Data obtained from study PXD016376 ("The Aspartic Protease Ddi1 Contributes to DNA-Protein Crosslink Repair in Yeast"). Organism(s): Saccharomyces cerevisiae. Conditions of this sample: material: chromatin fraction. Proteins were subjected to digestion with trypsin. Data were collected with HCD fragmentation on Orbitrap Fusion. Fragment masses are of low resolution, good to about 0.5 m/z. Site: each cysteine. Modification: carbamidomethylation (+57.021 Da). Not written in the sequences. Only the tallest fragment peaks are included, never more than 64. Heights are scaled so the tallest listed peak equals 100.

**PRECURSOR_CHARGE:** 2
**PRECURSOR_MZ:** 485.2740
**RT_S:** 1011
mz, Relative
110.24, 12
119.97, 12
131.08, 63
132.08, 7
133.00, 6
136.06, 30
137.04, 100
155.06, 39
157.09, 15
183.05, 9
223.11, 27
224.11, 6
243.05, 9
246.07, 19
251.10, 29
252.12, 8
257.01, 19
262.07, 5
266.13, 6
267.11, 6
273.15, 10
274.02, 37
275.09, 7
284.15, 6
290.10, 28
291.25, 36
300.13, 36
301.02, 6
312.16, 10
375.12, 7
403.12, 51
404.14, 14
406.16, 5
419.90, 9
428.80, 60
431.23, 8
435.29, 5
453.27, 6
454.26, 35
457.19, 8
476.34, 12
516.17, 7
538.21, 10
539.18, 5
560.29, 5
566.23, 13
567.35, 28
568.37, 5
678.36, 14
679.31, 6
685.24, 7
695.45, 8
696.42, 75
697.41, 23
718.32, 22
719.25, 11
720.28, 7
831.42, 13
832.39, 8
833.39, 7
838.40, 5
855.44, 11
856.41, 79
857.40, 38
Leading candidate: LCEIYK[+8.0142]K[+8.0142]
Probability: 0.99
Lower-ranked matches: none close
Modified residues: a heavy SILAC label on K6 and a heavy SILAC label on K7
Formula: C31[13C]12H72N6[15N]4O12S
Calculated mass: 968.5336 Da
Backbone bonds with an ion: 6 of 6
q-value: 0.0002
From protein: Obg-like ATPase 1 (OLA1, P38219)
Location: 73-79
Residues whose order the peaks leave open: none
Explained peaks: y1-H2O at 137.04; y6 at 856.41; y5 at 696.42; y6++ at 428.80; b3 at 403.12; y1 at 155.06; y6 M+1 at 857.40; b2 at 274.02; y2 at 291.25; y3 at 454.26; immonium Y at 136.06; y4 at 567.35; y5 M+1 at 697.41; a2 at 246.07; b3 M+1 at 404.14; y5-H2O at 678.36; p-H2O++ at 476.34; y2-H2O at 273.15; a3 at 375.12; b4 at 516.17; y4++ at 284.15; y4 M+1 at 568.37; y6-H2O at 838.40